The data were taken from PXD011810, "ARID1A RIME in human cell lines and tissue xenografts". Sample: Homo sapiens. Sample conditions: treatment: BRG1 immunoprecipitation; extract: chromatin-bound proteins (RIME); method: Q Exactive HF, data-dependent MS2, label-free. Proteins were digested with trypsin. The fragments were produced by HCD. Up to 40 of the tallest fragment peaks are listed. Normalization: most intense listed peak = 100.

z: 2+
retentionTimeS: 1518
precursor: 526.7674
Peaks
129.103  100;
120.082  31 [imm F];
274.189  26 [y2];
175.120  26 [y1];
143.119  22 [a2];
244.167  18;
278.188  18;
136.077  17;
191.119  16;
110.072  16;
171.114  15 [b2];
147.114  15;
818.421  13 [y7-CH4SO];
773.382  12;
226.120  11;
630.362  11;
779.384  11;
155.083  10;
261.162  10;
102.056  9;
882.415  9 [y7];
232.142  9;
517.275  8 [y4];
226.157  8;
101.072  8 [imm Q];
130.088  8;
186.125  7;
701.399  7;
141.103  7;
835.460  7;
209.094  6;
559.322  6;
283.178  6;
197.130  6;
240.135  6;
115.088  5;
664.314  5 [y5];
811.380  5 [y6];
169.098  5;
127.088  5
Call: AVAFM(+15.99)DQVR
Confidence: near certain
Modified residues: oxidation on M5
Molecular formula: C45H73N13O14S
Intensity explained: 31%
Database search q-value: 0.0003
Species: Homo sapiens
Observed mass: 1051.520 Da
Order taken from the database: A1-V2, D6-Q7